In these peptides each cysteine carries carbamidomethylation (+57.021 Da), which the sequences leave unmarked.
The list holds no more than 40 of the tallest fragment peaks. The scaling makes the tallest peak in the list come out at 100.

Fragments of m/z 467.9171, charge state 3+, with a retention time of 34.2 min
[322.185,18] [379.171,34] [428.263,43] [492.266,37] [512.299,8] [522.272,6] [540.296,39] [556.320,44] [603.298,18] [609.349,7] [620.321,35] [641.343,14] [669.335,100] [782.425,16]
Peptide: HAIFAEIQLGM[Oxidation]R, probability 99%
Molecular formula: C62H100N18O17S | Monoisotopic mass: 1400.7235 Da | Intensity explained: 98% | Backbone bonds with an ion: 6 of 11
Assignments: 669.335 (b6), 556.320 (y5-CH4SO), 428.263 (y4-CH4SO), 540.296 (b5), 492.266 (y4), 620.321 (y5), 379.171 (y3), 603.298 (y5-NH3), 322.185 (b3), 782.425 (b7), 641.343 (a6), 512.299 (a5), 522.272 (b5-H2O)

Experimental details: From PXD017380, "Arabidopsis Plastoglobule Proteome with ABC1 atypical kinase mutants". This sample is of Arabidopsis thaliana origin. The sample: strain: Col-0; time: 2.5 weeks growth; medium: soil, 16 hour photoperiod. Proteolytic enzyme: trypsin. The mass spectrometer used for acquisition was Q Exactive.